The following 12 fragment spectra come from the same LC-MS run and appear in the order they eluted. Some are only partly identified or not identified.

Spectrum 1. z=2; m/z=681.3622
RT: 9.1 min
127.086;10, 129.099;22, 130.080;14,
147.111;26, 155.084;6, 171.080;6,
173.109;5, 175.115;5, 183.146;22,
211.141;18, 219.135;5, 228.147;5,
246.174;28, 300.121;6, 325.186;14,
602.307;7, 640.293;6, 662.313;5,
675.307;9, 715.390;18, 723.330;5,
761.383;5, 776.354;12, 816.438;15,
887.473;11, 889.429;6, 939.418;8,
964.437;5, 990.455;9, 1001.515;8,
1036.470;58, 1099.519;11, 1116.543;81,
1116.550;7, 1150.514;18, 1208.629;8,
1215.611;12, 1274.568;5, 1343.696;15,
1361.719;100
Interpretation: RPSNFITANDVK [99%]
Theoretical neutral mass: 1360.7099 Da
Explained intensity: 45%
Precursor neutral mass: 1360.710 Da
Fragment ions: 1361.719 is parent; 1116.543 is b_10; 147.111 is y_1; 715.390 is b_6; 816.438 is b_7; 1215.611 is b_11; 887.473 is b_8; 1099.519 is b_10-NH3; 1001.515 is b_9; 602.307 is b_5

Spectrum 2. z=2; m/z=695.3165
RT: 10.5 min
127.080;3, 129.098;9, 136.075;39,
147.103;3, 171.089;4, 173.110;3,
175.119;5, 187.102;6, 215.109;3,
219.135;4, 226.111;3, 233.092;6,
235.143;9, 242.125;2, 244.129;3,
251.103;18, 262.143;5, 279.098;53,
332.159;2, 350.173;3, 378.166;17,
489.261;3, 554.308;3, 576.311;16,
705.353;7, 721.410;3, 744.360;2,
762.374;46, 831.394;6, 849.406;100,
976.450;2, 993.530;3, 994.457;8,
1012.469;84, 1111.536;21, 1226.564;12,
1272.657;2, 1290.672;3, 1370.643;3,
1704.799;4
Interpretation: YDVYSGESQVSR [99%]
Theoretical neutral mass: 1388.6208 Da
Explained intensity: 83%
Precursor neutral mass: 1388.618 Da
Fragment ions: 849.406 is y_8; 1012.469 is y_9; 279.098 is b_2; 762.374 is y_7; 136.075 is imm(Y); 1111.536 is y_10; 251.103 is a_2; 378.166 is b_3; 576.311 is y_5; 1226.564 is y_11; 994.457 is y_9-H2O; 705.353 is y_6; 831.394 is y_8-H2O; 175.119 is y_1; 350.173 is a_3; 744.360 is y_7-H2O

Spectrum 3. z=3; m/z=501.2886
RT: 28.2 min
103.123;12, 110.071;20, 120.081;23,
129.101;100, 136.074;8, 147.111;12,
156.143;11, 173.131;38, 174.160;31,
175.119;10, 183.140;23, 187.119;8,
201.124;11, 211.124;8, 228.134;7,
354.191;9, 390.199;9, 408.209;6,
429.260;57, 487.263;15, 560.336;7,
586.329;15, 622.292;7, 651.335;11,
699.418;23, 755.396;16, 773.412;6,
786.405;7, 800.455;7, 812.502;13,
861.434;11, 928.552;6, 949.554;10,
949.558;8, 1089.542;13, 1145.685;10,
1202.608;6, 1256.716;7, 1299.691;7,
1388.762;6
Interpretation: LNEPVHILVGTPGR [99%]
Theoretical neutral mass: 1500.8413 Da
Explained intensity: 23%
Precursor neutral mass: 1500.844 Da
Fragment ions: 699.418 is y_7; 110.071 is imm(H); 586.329 is y_6; 487.263 is y_5; 812.502 is y_8; 1145.685 is y_11; 175.119 is y_1; 949.558 is y_9; 228.134 is b_2; 1256.716 is y_12-H2O; 786.405 is b_7-NH3; 1388.762 is y_13

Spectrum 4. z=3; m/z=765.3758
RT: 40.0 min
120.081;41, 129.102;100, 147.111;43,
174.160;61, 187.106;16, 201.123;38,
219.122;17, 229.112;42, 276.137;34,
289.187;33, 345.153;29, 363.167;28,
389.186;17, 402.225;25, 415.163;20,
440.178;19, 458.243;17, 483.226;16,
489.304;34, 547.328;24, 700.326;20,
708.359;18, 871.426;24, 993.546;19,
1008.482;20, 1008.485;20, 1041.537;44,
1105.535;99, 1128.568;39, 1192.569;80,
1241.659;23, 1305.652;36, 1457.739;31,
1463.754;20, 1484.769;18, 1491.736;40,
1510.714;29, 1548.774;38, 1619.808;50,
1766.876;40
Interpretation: LDGGNAFAGSVISPHYDSM[Oxidation]LVK [99%]
Theoretical neutral mass: 2293.1049 Da
Explained intensity: 62%
Precursor neutral mass: 2293.106 Da
Fragment ions: 129.102 is y_1-H2O; 1105.535 is y_9; 1192.569 is y_10; 1619.808 is y_15; 1041.537 is y_9-CH4SO; 147.111 is y_1; 120.081 is imm(F); 1766.876 is y_16; 1128.568 is y_10-CH4SO; 201.123 is a_2; 1548.774 is y_14; 1305.652 is y_11; 276.137 is internal-FAG; 363.167 is internal-FAGS; 871.426 is y_7; 1241.659 is y_11-CH4SO; 1008.482 is y_8; 440.178 is b_5-NH3; 1484.769 is y_14-CH4SO; 708.359 is y_6; 187.106 is internal-SV

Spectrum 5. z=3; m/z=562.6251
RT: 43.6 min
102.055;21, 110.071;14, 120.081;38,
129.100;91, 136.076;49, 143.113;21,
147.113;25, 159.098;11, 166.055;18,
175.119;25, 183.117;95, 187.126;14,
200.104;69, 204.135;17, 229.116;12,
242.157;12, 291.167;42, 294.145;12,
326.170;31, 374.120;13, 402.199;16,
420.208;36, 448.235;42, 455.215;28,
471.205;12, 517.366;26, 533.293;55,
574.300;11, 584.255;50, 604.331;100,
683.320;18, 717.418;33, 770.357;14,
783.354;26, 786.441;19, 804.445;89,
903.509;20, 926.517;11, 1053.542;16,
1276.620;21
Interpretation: AQPIDEEVSLAIESGK [99%]
Theoretical neutral mass: 1684.8519 Da
Explained intensity: 56%
Precursor neutral mass: 1684.853 Da
Fragment ions: 604.331 is y_6; 804.445 is y_8; 200.104 is b_2; 533.293 is y_5; 584.255 is internal-PIDEE; 291.167 is y_3; 420.208 is y_4; 717.418 is y_7; 326.170 is internal-PID; 455.215 is internal-PIDE; 783.354 is b_7; 147.113 is y_1; 102.055 is imm(E); 1276.620 is y_12; 903.509 is y_9; 786.441 is y_8-H2O; 204.135 is y_2; 402.199 is y_4-H2O; 374.120 is internal-DEE

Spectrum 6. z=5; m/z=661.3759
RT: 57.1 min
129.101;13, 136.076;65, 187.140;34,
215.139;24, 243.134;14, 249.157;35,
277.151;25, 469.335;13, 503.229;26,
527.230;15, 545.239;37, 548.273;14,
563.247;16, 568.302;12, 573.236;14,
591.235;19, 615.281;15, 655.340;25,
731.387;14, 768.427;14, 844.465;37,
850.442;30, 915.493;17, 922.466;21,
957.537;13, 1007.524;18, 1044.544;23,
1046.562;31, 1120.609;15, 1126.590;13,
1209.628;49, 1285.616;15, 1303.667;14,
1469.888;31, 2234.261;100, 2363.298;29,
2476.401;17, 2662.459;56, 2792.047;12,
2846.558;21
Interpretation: TLLEAIDAIEPPTRPTDKPLRLPLQDVYK [90%]
Theoretical neutral mass: 3301.8286 Da
Explained intensity: 40%
Precursor neutral mass: 3301.843 Da
Fragment ions: 2234.261 is y_19; 136.076 is imm(Y); 2662.459 is y_23; 844.465 is y_7-H2O; 1469.888 is y_12; 2363.298 is y_20; 215.139 is b_2; 2846.558 is y_25; 2476.401 is y_21; 129.101 is y_1-H2O; 957.537 is y_8-H2O

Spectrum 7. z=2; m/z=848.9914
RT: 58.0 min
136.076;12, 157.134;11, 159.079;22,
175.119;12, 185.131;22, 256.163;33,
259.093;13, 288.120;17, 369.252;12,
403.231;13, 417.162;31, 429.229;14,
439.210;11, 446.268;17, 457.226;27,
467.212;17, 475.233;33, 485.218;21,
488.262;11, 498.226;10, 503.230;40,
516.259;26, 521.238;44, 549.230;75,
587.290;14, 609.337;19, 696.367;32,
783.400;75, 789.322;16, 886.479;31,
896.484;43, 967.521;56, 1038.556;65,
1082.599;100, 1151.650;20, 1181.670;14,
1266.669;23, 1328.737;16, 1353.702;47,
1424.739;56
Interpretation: ALAIFVPVPSLAAYHK [90%]
Theoretical neutral mass: 1695.9712 Da
Explained intensity: 21%
Precursor neutral mass: 1695.968 Da
Fragment ions: 1082.599 is y_10; 256.163 is b_3; 886.479 is y_8; 185.131 is b_2; 1328.737 is y_12; 1181.670 is y_11; 136.076 is imm(Y); 369.252 is b_4; 157.134 is a_2

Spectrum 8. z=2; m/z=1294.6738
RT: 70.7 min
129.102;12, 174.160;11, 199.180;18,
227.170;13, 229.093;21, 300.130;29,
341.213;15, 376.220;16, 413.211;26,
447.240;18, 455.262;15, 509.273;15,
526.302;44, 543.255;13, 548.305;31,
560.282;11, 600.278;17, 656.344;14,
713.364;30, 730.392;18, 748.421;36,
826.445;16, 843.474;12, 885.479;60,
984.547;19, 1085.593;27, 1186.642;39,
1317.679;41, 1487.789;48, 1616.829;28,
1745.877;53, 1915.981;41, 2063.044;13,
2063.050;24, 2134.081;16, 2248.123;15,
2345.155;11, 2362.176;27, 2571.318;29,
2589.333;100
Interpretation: IINNAFGIEEGLMTTVHSITATQK [99%]
Theoretical neutral mass: 2587.3316 Da
Explained intensity: 74%
Precursor neutral mass: 2587.333 Da
Fragment ions: 885.479 is y_8; 1745.877 is y_16; 1487.789 is y_14; 526.302 is b_5; 1915.981 is y_18; 1317.679 is y_12; 1186.642 is y_11; 748.421 is y_7; 548.305 is y_5; 713.364 is b_7-NH3; 300.130 is internal-NNA; 1616.829 is y_15; 1085.593 is y_10; 2362.176 is y_22; 2063.050 is y_19; 229.093 is internal-NN; 984.547 is y_9; 730.392 is b_7; 199.180 is a_2; 826.445 is b_8-NH3; 376.220 is y_3; 2134.081 is y_20; 509.273 is b_5-NH3; 455.262 is b_4; 2248.123 is y_21; 656.344 is b_6-NH3; 129.102 is y_1-H2O; 843.474 is b_8; 2345.155 is y_22-NH3

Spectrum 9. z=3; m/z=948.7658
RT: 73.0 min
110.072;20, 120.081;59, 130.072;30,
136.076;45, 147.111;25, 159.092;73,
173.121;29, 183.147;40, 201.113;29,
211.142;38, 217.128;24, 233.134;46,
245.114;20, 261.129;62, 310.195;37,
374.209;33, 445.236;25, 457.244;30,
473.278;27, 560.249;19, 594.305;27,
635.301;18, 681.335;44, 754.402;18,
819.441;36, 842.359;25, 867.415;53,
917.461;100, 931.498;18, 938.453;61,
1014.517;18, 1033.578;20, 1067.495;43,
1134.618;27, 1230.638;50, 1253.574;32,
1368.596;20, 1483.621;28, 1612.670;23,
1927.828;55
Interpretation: YPIVSIEDPFAEDDWEAWSHFYK [99%]
Theoretical neutral mass: 2843.2755 Da
Explained intensity: 64%
Precursor neutral mass: 2843.276 Da
Fragment ions: 917.461 is b_8; 159.092 is imm(W); 938.453 is y_7; 120.081 is imm(F); 1927.828 is y_15; 867.415 is y_6; 136.076 is imm(Y); 681.335 is y_5; 1067.495 is y_8; 183.147 is internal-PI-CO; 211.142 is internal-PI; 374.209 is b_3; 1253.574 is y_9; 457.244 is y_3; 1483.621 is y_11; 473.278 is b_4; 594.305 is y_4; 842.359 is y_13^2; 147.111 is y_1; 1612.670 is y_12; 1368.596 is y_10; 110.072 is imm(H); 1014.517 is b_9

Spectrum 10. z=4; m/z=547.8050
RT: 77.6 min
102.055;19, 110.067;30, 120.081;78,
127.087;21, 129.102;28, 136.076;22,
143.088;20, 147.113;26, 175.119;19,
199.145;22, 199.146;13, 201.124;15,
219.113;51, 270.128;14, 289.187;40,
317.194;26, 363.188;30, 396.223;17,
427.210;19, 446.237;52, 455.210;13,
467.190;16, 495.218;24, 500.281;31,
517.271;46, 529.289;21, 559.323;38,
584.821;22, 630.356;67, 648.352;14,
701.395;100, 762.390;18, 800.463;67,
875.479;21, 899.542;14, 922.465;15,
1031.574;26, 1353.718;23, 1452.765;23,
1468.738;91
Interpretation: FAIPAINVTSSSTVVAALEAAR [90%]
Theoretical neutral mass: 2187.1899 Da
Explained intensity: 46%
Precursor neutral mass: 2187.191 Da
Fragment ions: 701.395 is y_7; 120.081 is imm(F); 800.463 is y_8; 630.356 is y_6; 446.237 is y_4; 219.113 is b_2; 559.323 is y_5; 317.194 is y_3; 199.145 is internal-VV; 175.119 is y_1; 102.055 is imm(E); 396.223 is internal-PAIN; 201.124 is internal-VT

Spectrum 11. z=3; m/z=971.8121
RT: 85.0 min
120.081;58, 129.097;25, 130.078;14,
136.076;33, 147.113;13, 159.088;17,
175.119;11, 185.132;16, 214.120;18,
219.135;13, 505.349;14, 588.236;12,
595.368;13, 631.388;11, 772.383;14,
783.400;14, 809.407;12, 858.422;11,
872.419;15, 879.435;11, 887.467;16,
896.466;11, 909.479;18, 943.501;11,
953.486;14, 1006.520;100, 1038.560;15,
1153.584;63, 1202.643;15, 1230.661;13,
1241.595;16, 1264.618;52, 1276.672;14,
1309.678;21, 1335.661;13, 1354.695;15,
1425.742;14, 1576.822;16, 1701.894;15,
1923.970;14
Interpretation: SDAAGWWVGIYNGVQGVFPGNYVELSK [60%]
Precursor neutral mass: 2912.414 Da
Fragment ions: 1006.520 is y_9; 1153.584 is y_10; 120.081 is imm(F); 136.076 is imm(Y); 1309.678 is y_12; 909.479 is y_8; 1576.822 is y_15-NH3; 147.113 is y_1; 588.236 is b_6

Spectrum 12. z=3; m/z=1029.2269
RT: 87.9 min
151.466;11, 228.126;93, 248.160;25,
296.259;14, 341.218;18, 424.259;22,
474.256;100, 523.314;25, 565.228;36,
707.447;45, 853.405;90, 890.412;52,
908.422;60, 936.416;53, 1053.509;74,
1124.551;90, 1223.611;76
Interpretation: LNIPINVVALINDTTGTLVASLYTDPETK [90%]
Theoretical neutral mass: 3084.6594 Da
Explained intensity: 43%
Precursor neutral mass: 3084.659 Da
Fragment ions: 474.256 is y_4; 1124.551 is y_10; 1223.611 is y_11; 1053.509 is y_9; 248.160 is y_2; 341.218 is b_3

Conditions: The protease here was trypsin.